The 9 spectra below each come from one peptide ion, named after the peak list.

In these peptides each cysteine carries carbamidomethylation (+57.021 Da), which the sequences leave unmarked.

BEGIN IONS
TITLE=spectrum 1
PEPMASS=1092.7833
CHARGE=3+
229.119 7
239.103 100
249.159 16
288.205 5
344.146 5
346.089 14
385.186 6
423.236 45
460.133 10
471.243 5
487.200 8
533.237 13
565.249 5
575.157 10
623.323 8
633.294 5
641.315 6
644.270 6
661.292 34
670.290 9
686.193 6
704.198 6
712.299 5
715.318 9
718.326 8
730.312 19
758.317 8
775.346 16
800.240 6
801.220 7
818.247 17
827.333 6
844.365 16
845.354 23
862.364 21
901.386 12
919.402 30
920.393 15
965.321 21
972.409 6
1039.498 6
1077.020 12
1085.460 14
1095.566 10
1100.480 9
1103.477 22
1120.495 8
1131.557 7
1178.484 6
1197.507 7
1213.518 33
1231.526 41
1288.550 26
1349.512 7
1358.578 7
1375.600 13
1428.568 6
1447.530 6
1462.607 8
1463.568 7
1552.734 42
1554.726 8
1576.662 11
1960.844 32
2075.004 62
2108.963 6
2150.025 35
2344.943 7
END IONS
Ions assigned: [(239.103, "y2"), (533.237, "b5"), (661.292, "b6"), (718.326, "b7"), (775.346, "b8"), (862.364, "b9"), (919.402, "b10"), (1103.477, "b12"), (1231.526, "b13"), (1288.550, "b14"), (1375.600, "b15"), (1462.607, "b16"), (1576.662, "b18"), (1960.844, "b23"), (644.270, "b6-17"), (758.317, "b8-17"), (844.365, "b9-18"), (845.354, "b9-17"), (901.386, "b10-18"), (1085.460, "b12-18"), (1213.518, "b13-18"), (1358.578, "b15-17"), (229.119, "int DL"), (344.146, "int DDL"), (346.089, "int DDD"), (460.133, "int DNDD")]
Proposed peptide: FPSSNQGGSGPSQGSSGGGGGNVFNEDNDDDLYG (probable, 90%)
Mods: none | Intensity explained: 51% | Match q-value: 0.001 | From protein: Transitional endoplasmic reticulum ATPase (vcp, Q7ZU99) | Order taken from the database: F1-N5, P11-S12, G19-V23, F24-L32, Y33-G34

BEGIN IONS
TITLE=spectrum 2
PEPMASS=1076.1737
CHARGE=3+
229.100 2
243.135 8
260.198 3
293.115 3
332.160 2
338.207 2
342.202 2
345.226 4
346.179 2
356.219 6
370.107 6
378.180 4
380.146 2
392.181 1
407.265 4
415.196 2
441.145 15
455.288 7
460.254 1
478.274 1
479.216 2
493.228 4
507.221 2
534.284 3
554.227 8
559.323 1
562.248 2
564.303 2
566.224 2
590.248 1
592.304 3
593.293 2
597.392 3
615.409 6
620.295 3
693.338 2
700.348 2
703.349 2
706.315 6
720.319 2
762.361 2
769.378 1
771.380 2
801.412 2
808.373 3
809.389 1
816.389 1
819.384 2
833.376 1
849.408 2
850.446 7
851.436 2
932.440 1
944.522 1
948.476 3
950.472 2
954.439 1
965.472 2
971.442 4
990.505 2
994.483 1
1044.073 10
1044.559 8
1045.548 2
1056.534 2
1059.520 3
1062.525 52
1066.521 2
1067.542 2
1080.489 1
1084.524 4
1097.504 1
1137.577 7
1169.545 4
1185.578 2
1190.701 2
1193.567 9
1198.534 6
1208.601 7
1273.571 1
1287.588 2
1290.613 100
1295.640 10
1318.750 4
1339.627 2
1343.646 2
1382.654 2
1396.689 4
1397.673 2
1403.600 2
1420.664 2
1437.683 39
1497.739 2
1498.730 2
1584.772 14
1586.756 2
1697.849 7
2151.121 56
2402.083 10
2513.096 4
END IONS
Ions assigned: [(345.226, "y3"), (460.254, "y4"), (559.323, "y5"), (850.446, "y7"), (965.472, "y8"), (1062.525, "y9"), (1193.567, "y10"), (1290.613, "y11"), (1437.683, "y12"), (493.228, "b4"), (592.304, "b5"), (693.338, "b6"), (808.373, "b7"), (971.442, "b8"), (1084.524, "b9"), (1420.664, "y12-17"), (346.179, "b3-18"), (1066.521, "b9-18"), (564.303, "a5"), (1056.534, "a9"), (229.100, "int PM"), (293.115, "int YE"), (380.146, "int SYE"), (392.181, "int YEV"), (479.216, "int SYEV")]
Proposed peptide: LSYEVTDYISGGGFSNVFPMPDYQVDAVR (secure, 99%)
Mods: none | Intensity explained: 45% | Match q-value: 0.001 | From protein: Tripeptidyl-peptidase 1 (tpp1, F8W2M8) | Order taken from the database: L1-E4, S10-V17, Y23-Q24, A27-R29

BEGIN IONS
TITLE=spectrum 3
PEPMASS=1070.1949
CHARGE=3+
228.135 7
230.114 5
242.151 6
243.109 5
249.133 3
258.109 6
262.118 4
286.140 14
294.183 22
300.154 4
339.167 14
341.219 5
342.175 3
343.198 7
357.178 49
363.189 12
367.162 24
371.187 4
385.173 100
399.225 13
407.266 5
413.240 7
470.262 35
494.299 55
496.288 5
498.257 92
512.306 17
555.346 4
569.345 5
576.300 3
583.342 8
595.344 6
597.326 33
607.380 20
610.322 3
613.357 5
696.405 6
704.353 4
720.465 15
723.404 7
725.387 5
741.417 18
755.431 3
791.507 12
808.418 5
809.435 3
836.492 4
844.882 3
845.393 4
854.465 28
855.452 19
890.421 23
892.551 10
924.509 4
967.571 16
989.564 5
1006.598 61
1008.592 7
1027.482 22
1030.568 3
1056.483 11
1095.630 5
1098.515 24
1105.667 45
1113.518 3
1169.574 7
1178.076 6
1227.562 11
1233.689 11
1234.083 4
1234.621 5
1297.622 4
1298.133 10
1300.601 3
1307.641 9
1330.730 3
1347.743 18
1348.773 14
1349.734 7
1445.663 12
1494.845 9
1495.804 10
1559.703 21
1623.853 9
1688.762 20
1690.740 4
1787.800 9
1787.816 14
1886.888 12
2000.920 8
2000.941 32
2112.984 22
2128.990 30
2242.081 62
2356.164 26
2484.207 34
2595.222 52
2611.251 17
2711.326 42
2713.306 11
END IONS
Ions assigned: [(363.189, "y3"), (576.300, "y5"), (704.353, "y6"), (890.421, "y8"), (1027.482, "y9"), (1098.515, "y10"), (1227.562, "y11"), (1445.663, "y13"), (1559.703, "y14"), (1688.762, "y15"), (844.882, "y15^2+"), (1787.816, "y16"), (1886.888, "y17"), (2000.941, "y18"), (2128.990, "y19"), (2242.081, "y20"), (1178.076, "y21^2+"), (2484.207, "y22"), (2711.326, "y24"), (385.173, "b4"), (498.257, "b5"), (597.326, "b6"), (725.387, "b7"), (1056.483, "y19-17^2+"), (1169.574, "y21-17^2+"), (1234.083, "y22-17^2+"), (2595.222, "y23-17"), (1297.622, "y23-18^2+"), (1298.133, "y23-17^2+"), (367.162, "b4-18"), (258.109, "a3"), (357.178, "a4"), (470.262, "a5"), (228.135, "int VQ"), (242.151, "int IQ"), (243.109, "int QN"), (262.118, "int NF"), (341.219, "int IVQ"), (342.175, "int QNV")]
Proposed peptide: (pyro)-QSSVIVQEIIQNVVENFAEAHGEQNVSEK (secure, 99%)
Mods: cyclisation to pyroglutamate on the N-terminus | Intensity explained: 55% | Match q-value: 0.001 | From protein: A kinase (PRKA) anchor protein 12b (akap12b, A0A0R4IC31) | Order taken from the database: Q1-V4, F17-A18, G22-E23, N25-V26, S27-K29

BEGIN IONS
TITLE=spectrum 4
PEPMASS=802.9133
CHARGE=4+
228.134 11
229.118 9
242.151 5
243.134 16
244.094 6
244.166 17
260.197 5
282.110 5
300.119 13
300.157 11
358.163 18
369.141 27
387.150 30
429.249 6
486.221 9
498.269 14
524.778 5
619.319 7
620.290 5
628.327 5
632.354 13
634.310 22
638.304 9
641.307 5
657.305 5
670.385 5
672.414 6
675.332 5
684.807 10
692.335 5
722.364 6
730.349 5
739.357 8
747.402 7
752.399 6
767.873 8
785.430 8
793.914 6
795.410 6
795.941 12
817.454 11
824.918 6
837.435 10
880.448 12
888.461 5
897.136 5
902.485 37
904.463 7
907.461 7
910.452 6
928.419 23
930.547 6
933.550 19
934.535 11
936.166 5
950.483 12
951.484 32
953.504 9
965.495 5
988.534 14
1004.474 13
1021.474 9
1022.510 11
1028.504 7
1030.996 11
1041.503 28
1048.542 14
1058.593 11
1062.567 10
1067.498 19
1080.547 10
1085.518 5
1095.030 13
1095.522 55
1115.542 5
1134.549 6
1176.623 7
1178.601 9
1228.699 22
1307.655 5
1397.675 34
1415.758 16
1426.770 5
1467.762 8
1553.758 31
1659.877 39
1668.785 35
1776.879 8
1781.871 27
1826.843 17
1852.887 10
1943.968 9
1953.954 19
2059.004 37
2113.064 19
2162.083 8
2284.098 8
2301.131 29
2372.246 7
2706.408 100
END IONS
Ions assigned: [(244.166, "y2"), (429.249, "y4"), (670.385, "y6"), (817.454, "y7"), (930.547, "y8"), (1058.593, "y9"), (1228.699, "y11"), (747.402, "y13^2+"), (795.941, "y14^2+"), (988.534, "y19^2+"), (2372.246, "y22"), (902.485, "y25^3+"), (1022.510, "y29^3+"), (1852.887, "b18"), (1659.877, "y15-18"), (1048.542, "y20-17^2+"), (300.119, "b3-18"), (387.150, "b4-18"), (486.221, "b5-18"), (1067.498, "b21-17^2+"), (228.134, "int AGV"), (730.349, "int PVHMQH")]
Proposed peptide: (ac)-TSSSVPVHMQHAAGVSPHQGIQLFLQGQPK (probable, 90%)
Mods: acetylation on the N-terminus | Intensity explained: 23% | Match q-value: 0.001 | From protein: Membrane-spanning 4-domains, subfamily A, member 17A.7 (ms4a17a.7, F1QTD0) | Order taken from the database: S2-V5, P6-H8, M9-H11, A12-S16, G20-I21, L25-Q26, G27-Q28, P29-K30

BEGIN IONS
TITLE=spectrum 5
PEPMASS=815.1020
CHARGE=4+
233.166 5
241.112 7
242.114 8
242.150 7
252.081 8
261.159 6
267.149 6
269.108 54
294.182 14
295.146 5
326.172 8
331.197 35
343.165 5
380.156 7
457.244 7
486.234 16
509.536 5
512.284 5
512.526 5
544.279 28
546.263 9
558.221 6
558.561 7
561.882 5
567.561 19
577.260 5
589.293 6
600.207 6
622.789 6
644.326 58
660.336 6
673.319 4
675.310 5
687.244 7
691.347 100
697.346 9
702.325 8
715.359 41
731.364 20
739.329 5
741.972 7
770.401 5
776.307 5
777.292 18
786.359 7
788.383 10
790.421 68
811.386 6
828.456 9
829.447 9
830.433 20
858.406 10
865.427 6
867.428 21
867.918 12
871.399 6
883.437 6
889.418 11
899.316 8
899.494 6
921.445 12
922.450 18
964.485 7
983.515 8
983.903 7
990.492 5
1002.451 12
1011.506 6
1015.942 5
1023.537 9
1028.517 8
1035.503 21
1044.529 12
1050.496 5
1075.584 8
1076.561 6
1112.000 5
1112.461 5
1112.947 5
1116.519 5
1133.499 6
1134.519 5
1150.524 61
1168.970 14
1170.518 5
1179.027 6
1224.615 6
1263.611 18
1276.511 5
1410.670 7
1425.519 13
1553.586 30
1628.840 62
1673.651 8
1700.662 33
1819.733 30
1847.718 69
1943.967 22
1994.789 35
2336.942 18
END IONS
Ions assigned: [(294.182, "y2"), (457.244, "y3"), (544.279, "y4"), (691.347, "y5"), (790.421, "y6"), (921.445, "y7"), (1035.503, "y8"), (1150.524, "y9"), (1263.611, "y10"), (1410.670, "y11"), (269.108, "b2"), (600.207, "b5"), (687.244, "b6"), (899.316, "b8"), (1425.519, "b12"), (1553.586, "b13"), (777.292, "b13^2+"), (1700.662, "b14"), (567.561, "b14^3+"), (1847.718, "b15"), (1994.789, "b16"), (2336.942, "b19"), (1168.970, "b19^2+"), (1133.499, "y9-17"), (241.112, "a2"), (1819.733, "a15"), (233.166, "int FL-28"), (261.159, "int FL"), (267.149, "int FF-28"), (295.146, "int FF"), (343.165, "int LDN")]
Proposed peptide: MHSEDSPDHHDHQFFFLDNMVFSYFK (secure, 99%)
Mods: none | Intensity explained: 51% | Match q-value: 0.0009 | From protein: Hemopexin (hpx, Q6PHG2) | Order taken from the database: M1-H2, S3-D5, P7-D8, H9-H12, F25-K26

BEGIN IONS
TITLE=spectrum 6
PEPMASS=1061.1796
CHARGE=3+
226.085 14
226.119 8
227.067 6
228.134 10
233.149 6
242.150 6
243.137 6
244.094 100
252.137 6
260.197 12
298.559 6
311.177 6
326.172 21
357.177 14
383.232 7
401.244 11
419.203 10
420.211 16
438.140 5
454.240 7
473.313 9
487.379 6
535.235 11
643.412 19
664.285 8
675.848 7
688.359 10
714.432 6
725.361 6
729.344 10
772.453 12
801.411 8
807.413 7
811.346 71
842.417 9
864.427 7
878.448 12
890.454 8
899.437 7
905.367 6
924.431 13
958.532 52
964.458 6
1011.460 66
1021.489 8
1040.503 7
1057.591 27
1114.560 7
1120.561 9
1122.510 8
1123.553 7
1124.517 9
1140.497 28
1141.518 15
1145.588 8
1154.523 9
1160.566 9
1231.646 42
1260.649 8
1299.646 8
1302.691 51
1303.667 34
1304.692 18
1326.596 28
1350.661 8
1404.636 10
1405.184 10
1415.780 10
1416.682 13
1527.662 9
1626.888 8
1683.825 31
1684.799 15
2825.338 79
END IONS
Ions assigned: [(420.211, "y4"), (535.235, "y5"), (664.285, "y6"), (811.346, "y7"), (924.431, "y8"), (1011.460, "y9"), (1140.497, "y10"), (1326.596, "y11"), (1527.662, "y13"), (2825.338, "y24"), (244.094, "b2"), (357.177, "b3"), (1122.510, "y10-18"), (226.085, "b2-18"), (227.067, "b2-17"), (1120.561, "b19-18^2+"), (1416.682, "b24-17^2+"), (228.134, "int NL"), (242.150, "int QL")]
Proposed peptide: DQLPIVNLKDEELFSNWESIFEDSEGK (probable, 90%)
Mods: none | Intensity explained: 43% | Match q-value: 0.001 | From protein: Collagen alpha-1(XVIII) chain isoform X1 (col18a1b, A0AC58JUG2) | Order taken from the database: D1-Q2, P4-F14, S15-N16, S24-K27

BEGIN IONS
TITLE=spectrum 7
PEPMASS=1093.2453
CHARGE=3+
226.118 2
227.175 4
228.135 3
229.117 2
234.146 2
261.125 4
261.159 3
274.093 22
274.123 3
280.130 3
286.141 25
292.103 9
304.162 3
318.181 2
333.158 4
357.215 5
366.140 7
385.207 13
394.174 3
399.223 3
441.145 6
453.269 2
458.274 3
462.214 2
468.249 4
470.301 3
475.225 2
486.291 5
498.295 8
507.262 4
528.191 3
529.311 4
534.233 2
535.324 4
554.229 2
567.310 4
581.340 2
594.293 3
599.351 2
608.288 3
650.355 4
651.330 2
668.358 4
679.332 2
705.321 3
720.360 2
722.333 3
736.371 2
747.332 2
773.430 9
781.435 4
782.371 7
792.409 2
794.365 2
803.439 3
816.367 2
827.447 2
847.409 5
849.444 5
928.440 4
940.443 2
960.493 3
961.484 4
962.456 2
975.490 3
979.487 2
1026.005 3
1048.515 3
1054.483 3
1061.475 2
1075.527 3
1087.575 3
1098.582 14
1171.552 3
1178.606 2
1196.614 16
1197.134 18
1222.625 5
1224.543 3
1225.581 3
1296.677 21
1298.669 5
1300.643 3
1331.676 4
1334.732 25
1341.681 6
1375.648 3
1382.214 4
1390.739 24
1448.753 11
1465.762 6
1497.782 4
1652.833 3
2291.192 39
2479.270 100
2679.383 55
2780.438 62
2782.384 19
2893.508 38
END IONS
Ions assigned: [(234.146, "y2"), (394.174, "y3"), (507.262, "y4"), (594.293, "y5"), (782.371, "y7"), (940.443, "y9"), (1054.483, "y10"), (1652.833, "y15"), (2291.192, "y21"), (1196.614, "y22^2+"), (2479.270, "y23"), (1296.677, "y24^2+"), (2679.383, "y25"), (2780.438, "y26"), (1390.739, "y26^2+"), (2893.508, "y27"), (286.141, "b3"), (385.207, "b4"), (498.295, "b5"), (599.351, "b6"), (462.214, "y9-17^2+"), (975.490, "y18-18^2+"), (1331.676, "y25-17^2+"), (1382.214, "y26-17^2+"), (581.340, "b6-18"), (668.358, "b7-18"), (781.435, "b8-18"), (357.215, "a4"), (470.301, "a5"), (1087.575, "p-17^3+"), (227.175, "int LL"), (228.135, "int LN"), (229.117, "int VE"), (274.123, "int LC"), (399.223, "int ISTP")]
Proposed peptide: GVEVLTSISTPLLLSDRESLLNSASTSLCSK (secure, 99%)
Mods: only the fixed ones | Intensity explained: 60% | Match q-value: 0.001 | From protein: T-complex protein 1 subunit delta (cct4, Q6PH46) | Order taken from the database: G1-E3, P11-D16, R17-L21, S23-A24, S25-T26, S30-K31

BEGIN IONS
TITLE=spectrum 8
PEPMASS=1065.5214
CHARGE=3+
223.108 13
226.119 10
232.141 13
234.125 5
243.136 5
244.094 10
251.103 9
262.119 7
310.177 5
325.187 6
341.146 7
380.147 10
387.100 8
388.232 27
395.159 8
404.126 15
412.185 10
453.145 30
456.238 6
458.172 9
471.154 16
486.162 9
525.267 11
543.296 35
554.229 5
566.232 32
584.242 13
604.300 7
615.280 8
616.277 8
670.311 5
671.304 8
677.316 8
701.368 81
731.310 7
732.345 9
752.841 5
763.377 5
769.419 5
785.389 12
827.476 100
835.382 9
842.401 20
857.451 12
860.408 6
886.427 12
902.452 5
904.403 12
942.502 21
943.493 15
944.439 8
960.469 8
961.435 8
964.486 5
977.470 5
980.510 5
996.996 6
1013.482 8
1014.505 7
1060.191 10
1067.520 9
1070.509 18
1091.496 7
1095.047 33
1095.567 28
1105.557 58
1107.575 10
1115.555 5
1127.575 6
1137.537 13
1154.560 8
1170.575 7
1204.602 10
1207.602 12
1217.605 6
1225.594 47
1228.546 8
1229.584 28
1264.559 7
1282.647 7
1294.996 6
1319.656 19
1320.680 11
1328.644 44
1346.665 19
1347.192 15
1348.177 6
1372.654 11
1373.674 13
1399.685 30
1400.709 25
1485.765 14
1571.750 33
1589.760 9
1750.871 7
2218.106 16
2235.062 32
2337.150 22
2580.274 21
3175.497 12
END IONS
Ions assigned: [(310.177, "y2"), (525.267, "y4"), (980.510, "y8"), (1067.520, "y9"), (1154.560, "y10"), (1225.594, "y11"), (1372.654, "y12"), (1485.765, "y13"), (1750.871, "y16"), (996.996, "y18^2+"), (1095.047, "y20^2+"), (1346.665, "y24^2+"), (244.094, "b2"), (404.126, "b3"), (616.277, "b5"), (1137.537, "y10-17"), (1207.602, "y11-18"), (604.300, "y11-18^2+"), (387.100, "b3-17"), (486.162, "b4-17")]
Proposed peptide: QDCVLENFPVLEGHAIFASSVQEVSQYK (secure, 99%)
Mods: only the fixed ones | Intensity explained: 17% | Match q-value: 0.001 | From protein: Caspase-8 (casp20, B3DJZ5) | Order taken from the database: Q1-D2, E6-F8, P9-V10, L11-E12, G13-A15, V21-V24, S25-Q26, Y27-K28

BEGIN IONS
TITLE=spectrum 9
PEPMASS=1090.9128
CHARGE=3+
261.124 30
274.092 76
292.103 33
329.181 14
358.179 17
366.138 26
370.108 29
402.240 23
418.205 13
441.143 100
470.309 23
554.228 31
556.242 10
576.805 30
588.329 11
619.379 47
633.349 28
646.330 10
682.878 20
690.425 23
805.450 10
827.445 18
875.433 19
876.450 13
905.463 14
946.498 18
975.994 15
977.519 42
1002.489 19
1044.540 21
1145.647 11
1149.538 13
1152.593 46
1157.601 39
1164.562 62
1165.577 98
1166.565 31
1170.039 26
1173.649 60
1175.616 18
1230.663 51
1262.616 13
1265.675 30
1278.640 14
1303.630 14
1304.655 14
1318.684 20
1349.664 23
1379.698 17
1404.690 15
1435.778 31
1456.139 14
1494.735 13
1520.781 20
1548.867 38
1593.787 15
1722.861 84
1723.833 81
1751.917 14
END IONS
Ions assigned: [(402.240, "y3"), (946.498, "y8"), (1175.616, "y10"), (1349.664, "y12"), (1722.861, "y15"), (1152.593, "b11"), (576.805, "b11^2+"), (1265.675, "b12"), (633.349, "b12^2+"), (682.878, "b13^2+"), (1435.778, "b14"), (1548.867, "b15"), (1157.601, "y10-18")]
Proposed peptide: RVTGPEGQDVLLVAIPEFSSTQTACLVNLR (probable, 90%)
Mods: only the fixed ones | Intensity explained: 25% | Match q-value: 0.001 | From protein: DNA polymerase delta subunit 2 (pold2, Q90X40) | Order taken from the database: R1-L11, P16-F18, T21-Q22, T23-V27, N28-R30

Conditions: The sample is from Danio rerio. The enzyme used for digestion was trypsin. The instrument in this experiment was Q Exactive HF. The software merged each recognised isotope cluster into one peak at charge 1.